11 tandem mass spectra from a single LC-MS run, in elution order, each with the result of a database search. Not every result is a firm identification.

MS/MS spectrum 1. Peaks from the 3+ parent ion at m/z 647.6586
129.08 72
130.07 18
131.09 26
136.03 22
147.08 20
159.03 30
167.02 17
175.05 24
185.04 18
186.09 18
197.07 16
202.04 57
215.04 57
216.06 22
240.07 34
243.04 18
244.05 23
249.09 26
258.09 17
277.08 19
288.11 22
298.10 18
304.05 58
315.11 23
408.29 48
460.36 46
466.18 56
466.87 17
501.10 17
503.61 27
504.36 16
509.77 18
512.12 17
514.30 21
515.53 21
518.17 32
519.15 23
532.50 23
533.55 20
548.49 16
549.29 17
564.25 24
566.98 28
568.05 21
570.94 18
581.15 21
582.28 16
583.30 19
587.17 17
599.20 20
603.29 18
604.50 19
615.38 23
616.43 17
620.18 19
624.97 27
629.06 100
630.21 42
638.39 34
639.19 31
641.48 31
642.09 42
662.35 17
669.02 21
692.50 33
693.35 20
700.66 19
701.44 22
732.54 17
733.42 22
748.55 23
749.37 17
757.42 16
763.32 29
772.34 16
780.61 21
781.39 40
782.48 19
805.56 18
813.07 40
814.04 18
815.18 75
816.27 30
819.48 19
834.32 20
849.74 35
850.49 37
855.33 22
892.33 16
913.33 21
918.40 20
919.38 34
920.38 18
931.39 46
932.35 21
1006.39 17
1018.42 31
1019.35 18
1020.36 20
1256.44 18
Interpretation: EIANEKPESKPE[Carbamidomethyl]IDER
Confidence in the match: favoured
Other contenders: EIANEKPESKPEID[Carbamidomethyl]ER [outside chance]
The site of the modification is ambiguous.
Labelled peaks for the leading candidate:
ion	m/z
y1	175.05
a2	215.04
b2	243.04
y2	304.05
y6++	408.29
y4-H2O	514.30
y10++	629.06
y12++	757.42
b14++	819.48
y14++	849.74
y10	1256.44

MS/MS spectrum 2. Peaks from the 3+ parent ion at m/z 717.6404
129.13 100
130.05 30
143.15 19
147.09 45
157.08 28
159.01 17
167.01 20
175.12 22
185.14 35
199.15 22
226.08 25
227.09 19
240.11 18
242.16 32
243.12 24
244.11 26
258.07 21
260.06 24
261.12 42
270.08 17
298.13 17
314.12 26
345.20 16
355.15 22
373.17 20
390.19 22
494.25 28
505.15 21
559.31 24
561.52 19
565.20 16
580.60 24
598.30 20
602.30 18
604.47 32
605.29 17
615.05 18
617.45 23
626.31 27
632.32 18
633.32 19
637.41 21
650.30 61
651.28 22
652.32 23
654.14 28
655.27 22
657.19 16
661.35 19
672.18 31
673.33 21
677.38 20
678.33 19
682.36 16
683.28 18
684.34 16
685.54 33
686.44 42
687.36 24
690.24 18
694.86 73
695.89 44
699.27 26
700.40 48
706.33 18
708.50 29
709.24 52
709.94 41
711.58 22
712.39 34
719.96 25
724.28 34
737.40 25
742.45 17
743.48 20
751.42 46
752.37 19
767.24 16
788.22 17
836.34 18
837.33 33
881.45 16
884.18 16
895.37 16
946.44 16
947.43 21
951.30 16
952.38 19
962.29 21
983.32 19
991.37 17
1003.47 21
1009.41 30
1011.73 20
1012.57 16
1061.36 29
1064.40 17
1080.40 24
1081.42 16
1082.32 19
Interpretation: KEDC[Carbamidomethyl]SC[Carbamidomethyl]WH[Carbamidomethyl]NNIPYENK
Confidence in the match: uncertain
Other contenders: KED[Carbamidomethyl]C[Carbamidomethyl]SC[Carbamidomethyl]WHNNIPYENK [outside chance]
The site of the modification is ambiguous.
Labelled peaks for the leading candidate:
ion	m/z
y1-H2O	129.13
y1	147.09
imm. W	159.01
b2-H2O	240.11
b2	258.07
y2	261.12
a3	345.20
b3-H2O	355.15
b3	373.17
y3	390.19
b8++	580.60
y5	650.30
y5 isotope	651.28
y10++	686.44
b10++	694.86
b11++	751.42
y14++	947.43
y8	991.37

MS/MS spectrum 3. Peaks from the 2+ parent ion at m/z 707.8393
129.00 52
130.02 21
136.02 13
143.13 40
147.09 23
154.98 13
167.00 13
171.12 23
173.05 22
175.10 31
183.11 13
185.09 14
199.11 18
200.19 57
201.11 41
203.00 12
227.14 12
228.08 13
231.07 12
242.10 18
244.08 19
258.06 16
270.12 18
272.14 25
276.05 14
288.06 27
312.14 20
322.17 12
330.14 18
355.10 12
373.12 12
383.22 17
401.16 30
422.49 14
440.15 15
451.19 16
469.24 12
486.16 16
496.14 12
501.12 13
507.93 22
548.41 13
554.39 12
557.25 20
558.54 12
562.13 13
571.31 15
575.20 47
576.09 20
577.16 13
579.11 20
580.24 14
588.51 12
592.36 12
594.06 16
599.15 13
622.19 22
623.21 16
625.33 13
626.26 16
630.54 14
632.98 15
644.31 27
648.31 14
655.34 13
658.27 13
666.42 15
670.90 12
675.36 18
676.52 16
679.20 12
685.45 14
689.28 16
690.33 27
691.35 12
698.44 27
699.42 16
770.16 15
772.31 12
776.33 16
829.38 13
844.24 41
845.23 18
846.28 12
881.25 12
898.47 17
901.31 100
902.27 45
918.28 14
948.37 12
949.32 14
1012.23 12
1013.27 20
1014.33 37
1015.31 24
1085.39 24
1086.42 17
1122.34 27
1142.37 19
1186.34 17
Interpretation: LSEALGPD[Carbamidomethyl]PSDEK
Confidence in the match: favoured
Labelled peaks:
ion	m/z
y1-H2O	129.00
y1	147.09
a2	173.05
b2-H2O	183.11
y2-H2O	258.06
y2	276.05
b3-H2O	312.14
b3	330.14
a4 or y3-H2O	373.12
b4-H2O	383.22
b4	401.16
b5-H2O	496.14
b6	571.31
y5	575.20
y5 isotope	576.09
y7	844.24
y7 isotope	845.23
y8	901.31
y8 isotope	902.27
y9	1014.33
y9 isotope	1015.31
y10	1085.39
y10 isotope	1086.42

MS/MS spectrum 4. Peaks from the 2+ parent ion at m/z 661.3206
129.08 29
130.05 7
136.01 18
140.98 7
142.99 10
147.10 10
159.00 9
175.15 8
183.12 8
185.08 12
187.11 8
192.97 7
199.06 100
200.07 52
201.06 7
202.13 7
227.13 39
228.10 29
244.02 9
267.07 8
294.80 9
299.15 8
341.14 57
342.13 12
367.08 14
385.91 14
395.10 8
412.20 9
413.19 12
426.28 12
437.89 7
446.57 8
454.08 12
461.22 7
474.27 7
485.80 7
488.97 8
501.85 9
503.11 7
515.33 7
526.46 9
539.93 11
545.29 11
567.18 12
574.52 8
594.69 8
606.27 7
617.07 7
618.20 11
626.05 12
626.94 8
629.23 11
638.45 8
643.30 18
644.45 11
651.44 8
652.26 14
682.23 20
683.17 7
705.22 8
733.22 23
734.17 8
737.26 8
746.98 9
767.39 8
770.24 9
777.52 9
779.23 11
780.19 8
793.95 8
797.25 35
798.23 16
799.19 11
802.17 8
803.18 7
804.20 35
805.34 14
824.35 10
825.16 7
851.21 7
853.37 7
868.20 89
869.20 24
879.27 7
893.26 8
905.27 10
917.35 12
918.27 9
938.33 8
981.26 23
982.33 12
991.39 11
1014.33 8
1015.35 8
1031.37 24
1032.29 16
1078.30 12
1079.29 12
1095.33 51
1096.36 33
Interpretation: LINLADDD[Carbamidomethyl]M[Oxidation]TK
Confidence in the match: favoured
Other contenders: LINLADD[Carbamidomethyl]DM[Oxidation]TK [outside chance]
The site of the modification is ambiguous.
Labelled peaks for the leading candidate:
ion	m/z
y1-H2O	129.08
y1	147.10
a2	199.06
b2	227.13
b3	341.14
y3	395.10
a4	426.28
y4	567.18
p-H2O++	652.26
y5	682.23
y5 isotope	683.17
b7-H2O	737.26
y6-H2O	779.23
y6	797.25
y6 isotope	798.23
y7-NH3	851.21
y7	868.20
y7 isotope	869.20
y8	981.26
y8 isotope	982.33
y9	1095.33
y9 isotope	1096.36

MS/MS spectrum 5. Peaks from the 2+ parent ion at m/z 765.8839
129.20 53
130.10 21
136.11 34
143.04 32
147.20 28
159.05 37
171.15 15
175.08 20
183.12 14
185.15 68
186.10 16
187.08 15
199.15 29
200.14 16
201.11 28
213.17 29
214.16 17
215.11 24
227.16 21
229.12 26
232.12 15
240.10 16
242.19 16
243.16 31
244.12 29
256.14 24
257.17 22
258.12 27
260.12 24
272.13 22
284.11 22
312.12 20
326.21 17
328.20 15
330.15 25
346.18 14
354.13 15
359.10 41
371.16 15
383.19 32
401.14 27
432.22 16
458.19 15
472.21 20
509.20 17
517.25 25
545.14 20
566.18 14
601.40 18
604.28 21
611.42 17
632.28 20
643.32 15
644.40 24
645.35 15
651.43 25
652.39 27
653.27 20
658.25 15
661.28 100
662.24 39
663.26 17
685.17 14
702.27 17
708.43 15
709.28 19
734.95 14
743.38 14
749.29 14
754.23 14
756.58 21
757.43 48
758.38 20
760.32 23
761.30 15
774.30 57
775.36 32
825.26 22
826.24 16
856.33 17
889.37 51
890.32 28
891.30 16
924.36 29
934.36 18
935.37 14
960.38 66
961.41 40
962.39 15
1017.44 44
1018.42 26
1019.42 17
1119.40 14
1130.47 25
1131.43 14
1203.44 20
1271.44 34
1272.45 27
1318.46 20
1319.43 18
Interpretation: VLDGE[Carbamidomethyl]WLGSGNAQK
Confidence in the match: favoured
Other contenders: VLD[Carbamidomethyl]GEWLGSGNAQK [outside chance]
The site of the modification is ambiguous.
Labelled peaks for the leading candidate:
ion	m/z
y1-H2O	129.20
y1	147.20
imm. W	159.05
a2	185.15
b2	213.17
y2-NH3	258.12
b3	328.20
y3	346.18
y5	517.25
y6	604.28
y7-H2O	643.32
y7	661.28
y7 isotope	662.24
y8	774.30
y8 isotope	775.36
y9	960.38
y9 isotope	961.41
y11	1203.44
y12	1318.46
y12 isotope	1319.43

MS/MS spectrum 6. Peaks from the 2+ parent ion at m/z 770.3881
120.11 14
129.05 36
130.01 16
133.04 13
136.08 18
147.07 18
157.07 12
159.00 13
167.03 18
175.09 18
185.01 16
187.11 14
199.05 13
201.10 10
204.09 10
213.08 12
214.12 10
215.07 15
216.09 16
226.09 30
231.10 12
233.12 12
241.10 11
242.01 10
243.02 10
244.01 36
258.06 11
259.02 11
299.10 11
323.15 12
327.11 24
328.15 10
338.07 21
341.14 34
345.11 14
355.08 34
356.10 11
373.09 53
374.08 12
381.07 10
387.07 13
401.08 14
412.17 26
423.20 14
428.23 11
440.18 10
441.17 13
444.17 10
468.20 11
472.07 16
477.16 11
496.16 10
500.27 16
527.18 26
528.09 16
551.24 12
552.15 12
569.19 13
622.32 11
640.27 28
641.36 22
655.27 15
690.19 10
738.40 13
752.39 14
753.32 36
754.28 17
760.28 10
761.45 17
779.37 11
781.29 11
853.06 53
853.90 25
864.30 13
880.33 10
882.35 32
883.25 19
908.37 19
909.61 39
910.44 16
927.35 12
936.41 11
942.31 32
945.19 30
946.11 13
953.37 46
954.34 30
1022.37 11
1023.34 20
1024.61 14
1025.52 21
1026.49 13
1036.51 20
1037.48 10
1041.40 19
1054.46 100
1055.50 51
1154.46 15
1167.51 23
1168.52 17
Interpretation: ENEITAELLDAH[Carbamidomethyl]K
Confidence in the match: favoured
Labelled peaks:
ion	m/z
y1-H2O	129.05
y1	147.07
a2	216.09
b2-H2O	226.09
b2	244.01
y2-H2O	323.15
y2	341.14
a3	345.11
b3-H2O	355.08
b3	373.09
b3 isotope	374.08
y3	412.17
b4-H2O or y8-H2O++	468.20
y8++	477.16
y4	527.18
b5-H2O	569.19
y5	640.27
y6	753.32
y6 isotope	754.28
p-H2O++	761.45
y7	882.35
y7 isotope	883.25
y8-NH3	936.41
y8	953.37
y8 isotope	954.34
y9-H2O	1036.51
y9	1054.46
y9 isotope	1055.50
y10	1167.51
y10 isotope	1168.52

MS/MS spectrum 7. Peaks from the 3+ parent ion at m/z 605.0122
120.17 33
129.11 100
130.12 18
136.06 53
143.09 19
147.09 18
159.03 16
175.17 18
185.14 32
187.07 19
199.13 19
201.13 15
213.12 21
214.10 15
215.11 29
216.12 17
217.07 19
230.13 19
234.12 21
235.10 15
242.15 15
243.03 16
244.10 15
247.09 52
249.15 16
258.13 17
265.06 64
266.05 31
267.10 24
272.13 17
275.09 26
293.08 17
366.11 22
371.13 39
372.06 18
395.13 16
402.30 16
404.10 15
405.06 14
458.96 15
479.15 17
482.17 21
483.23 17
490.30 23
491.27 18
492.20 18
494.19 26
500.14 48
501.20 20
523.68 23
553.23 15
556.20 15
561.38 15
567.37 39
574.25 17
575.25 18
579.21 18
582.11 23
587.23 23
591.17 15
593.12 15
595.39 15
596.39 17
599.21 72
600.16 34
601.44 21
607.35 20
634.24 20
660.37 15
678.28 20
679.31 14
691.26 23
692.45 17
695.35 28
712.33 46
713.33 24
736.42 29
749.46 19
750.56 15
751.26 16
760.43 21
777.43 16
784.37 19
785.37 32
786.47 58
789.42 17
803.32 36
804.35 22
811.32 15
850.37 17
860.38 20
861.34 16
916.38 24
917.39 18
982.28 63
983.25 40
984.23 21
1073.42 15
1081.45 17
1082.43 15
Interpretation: LKEDNLALLSD[Carbamidomethyl]LKQR
Confidence in the match: uncertain
Other contenders: LKEDNLALLSDLK[Carbamidomethyl]QR [outside chance]
The site of the modification is ambiguous.
Labelled peaks for the leading candidate:
ion	m/z
y1	175.17
b2	242.15
b3	371.13
y7++	458.96
y14+++	567.37
p-H2O+++	599.21
y10++	607.35
b7	784.37
y13++	786.47
y6	803.32
y6 isotope	804.35
y14++	850.37
y7	916.38
y7 isotope	917.39

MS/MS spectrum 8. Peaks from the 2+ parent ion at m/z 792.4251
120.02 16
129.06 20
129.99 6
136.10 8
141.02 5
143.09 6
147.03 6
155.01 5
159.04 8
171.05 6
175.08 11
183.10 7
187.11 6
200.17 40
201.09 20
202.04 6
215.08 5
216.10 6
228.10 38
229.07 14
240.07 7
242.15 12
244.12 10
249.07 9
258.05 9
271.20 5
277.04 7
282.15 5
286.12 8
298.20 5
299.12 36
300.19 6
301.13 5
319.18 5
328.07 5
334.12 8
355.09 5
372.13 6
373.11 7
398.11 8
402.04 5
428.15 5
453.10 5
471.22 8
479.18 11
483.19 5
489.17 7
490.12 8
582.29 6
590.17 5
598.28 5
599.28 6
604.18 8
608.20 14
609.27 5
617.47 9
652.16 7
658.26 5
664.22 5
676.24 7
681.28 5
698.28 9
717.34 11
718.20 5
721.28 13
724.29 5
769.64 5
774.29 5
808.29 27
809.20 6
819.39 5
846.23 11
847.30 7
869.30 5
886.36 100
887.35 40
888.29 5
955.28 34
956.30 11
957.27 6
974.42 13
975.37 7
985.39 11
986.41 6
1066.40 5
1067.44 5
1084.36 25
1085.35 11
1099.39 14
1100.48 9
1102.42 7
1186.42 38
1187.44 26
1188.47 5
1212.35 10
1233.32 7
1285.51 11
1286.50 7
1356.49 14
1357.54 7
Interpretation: NIAVSNVPLSVE[Carbamidomethyl]ER
Confidence in the match: uncertain
Other contenders: NIAVSNVPLSVEE[Carbamidomethyl]R [outside chance]
The site of the modification is ambiguous.
Labelled peaks for the leading candidate:
ion	m/z
y1	175.08
a2	200.17
b2	228.10
b3-NH3	282.15
y2-H2O	286.12
b3	299.12
b4	398.11
y3	490.12
b6-NH3	582.29
b6	599.28
y5-H2O	658.26
y5	676.24
b7-NH3	681.28
b7	698.28
y7-NH3	869.30
y7	886.36
y7 isotope	887.35
y8	985.39
y8 isotope	986.41
y9	1099.39
y9 isotope	1100.48
y10	1186.42
y10 isotope	1187.44
y11	1285.51
y11 isotope	1286.50
y12	1356.49
y12 isotope	1357.54

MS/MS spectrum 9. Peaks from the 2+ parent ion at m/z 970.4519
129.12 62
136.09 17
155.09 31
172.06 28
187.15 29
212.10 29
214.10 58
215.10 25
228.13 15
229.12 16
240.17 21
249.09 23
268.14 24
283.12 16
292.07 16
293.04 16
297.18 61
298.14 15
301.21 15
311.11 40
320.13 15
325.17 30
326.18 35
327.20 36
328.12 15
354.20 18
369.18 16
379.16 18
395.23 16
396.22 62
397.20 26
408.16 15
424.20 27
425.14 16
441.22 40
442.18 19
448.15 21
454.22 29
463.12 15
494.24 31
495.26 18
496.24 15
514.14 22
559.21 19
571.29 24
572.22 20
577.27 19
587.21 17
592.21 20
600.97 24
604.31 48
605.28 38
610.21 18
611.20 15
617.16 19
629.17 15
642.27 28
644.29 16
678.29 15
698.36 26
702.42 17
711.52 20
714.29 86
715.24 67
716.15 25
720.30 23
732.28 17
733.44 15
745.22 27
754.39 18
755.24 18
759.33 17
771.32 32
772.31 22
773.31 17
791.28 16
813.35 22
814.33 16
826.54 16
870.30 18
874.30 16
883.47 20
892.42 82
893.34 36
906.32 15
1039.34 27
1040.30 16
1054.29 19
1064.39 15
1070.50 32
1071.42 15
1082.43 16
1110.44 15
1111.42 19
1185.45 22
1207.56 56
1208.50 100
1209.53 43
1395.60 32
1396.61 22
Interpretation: VGPGLGEYQFD[Carbamidomethyl]KETLDD
Confidence in the match: outside chance
Labelled peaks:
ion	m/z
a2	129.12
imm. Y	136.09
y2	249.09
a4	283.12
b4	311.11
a5	396.22
b5	424.20
y4	463.12
y5 or b7-H2O	592.21
b7	610.21
y6-H2O	702.42
y6	720.30
y7	892.42
y7 isotope	893.34
y8	1039.34
y8 isotope	1040.30

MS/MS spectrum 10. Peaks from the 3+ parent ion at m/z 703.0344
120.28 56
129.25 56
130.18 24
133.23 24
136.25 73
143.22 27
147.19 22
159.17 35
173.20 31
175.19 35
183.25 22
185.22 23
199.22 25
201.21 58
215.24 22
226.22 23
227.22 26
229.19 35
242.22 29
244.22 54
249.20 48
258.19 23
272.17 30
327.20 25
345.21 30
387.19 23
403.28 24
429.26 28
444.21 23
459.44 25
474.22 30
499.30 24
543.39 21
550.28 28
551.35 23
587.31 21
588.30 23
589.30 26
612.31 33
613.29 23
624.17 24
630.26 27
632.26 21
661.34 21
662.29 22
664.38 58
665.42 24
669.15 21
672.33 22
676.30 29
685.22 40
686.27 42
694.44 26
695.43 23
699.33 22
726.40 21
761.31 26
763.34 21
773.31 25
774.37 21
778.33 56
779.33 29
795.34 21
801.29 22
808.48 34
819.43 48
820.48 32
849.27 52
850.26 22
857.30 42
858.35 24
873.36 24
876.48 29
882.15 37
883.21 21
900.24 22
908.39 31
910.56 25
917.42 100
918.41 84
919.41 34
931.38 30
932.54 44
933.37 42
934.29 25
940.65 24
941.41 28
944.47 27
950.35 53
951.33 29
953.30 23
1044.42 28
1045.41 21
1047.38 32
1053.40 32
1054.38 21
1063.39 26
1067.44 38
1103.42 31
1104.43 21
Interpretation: DQTFAEALKE[Carbamidomethyl]PGVTFVAAR
Confidence in the match: uncertain
Other contenders: DQTFAE[Carbamidomethyl]ALKEPGVTFVAAR [outside chance]
The site of the modification is ambiguous.
Labelled peaks for the leading candidate:
ion	m/z
imm. F	120.28
y3++	159.17
y1	175.19
b2	244.22
b3-H2O	327.20
b3	345.21
y9++	459.44
b4-H2O	474.22
y6	664.38
y6 isotope	665.42
b7 or y7	763.34
y14++ or b14++	773.31
y15++	808.48
b8	876.48
y16++	882.15
y9	917.42
y17++	932.54
y10	1103.42
y10 isotope	1104.43

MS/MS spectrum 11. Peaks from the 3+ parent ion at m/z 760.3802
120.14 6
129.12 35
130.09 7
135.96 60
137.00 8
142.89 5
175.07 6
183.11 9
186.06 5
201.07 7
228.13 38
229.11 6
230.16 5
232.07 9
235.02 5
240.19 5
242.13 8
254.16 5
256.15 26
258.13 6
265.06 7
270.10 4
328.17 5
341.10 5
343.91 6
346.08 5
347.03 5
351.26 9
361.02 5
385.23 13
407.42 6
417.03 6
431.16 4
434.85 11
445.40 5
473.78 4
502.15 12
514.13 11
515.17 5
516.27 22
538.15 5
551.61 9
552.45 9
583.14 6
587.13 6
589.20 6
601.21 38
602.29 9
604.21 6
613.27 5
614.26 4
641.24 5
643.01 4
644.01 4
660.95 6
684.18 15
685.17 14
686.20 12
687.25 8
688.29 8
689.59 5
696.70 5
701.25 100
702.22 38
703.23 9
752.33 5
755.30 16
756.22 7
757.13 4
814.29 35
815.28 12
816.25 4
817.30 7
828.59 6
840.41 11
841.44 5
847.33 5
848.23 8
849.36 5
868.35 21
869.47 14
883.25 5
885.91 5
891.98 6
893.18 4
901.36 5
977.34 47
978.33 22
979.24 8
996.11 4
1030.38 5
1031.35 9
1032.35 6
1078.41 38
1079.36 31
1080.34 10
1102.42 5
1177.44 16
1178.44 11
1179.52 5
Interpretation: [Carbamidomethyl]-VVEESPGIYAVTYIPNEEGR
Confidence in the match: uncertain
Labelled peaks:
ion	m/z
a1	129.12
imm. Y	135.96
y1	175.07
a2	228.13
y2	232.07
b2	256.15
y6++	351.26
y3	361.02
b3	385.23
b4	514.13
b4 isotope	515.17
b9++	516.27
b10++	551.61
b5-H2O	583.14
y5-NH3	587.13
y10++	589.20
b5 or b11++	601.21
y5	604.21
y6-NH3	684.18
y6	701.25
y6 isotope	702.22
b7	755.30
b7 isotope	756.22
y7	814.29
y7 isotope	815.28
a8 or y15++	840.41
b8	868.35
b8 isotope	869.47
y8	977.34
y8 isotope	978.33
b9	1031.35
b9 isotope	1032.35
y9	1078.41
y9 isotope	1079.36
b10	1102.42
y10	1177.44
y10 isotope	1178.44

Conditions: The sample was obtained from Exaiptasia diaphana. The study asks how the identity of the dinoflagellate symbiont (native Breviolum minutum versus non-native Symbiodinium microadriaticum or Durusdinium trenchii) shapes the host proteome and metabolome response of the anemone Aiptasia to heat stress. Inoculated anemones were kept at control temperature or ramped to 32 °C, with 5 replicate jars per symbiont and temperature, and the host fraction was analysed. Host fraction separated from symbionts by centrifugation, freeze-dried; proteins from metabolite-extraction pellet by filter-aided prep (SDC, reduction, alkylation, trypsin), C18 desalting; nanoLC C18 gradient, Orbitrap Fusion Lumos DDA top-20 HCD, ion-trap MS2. Sample details: material: host tissue fraction (symbionts removed). Proteins were digested with trypsin. MS2 spectra: HCD, acquired on Orbitrap Fusion Lumos. Fragment m/z values are accurate only to about 0.5.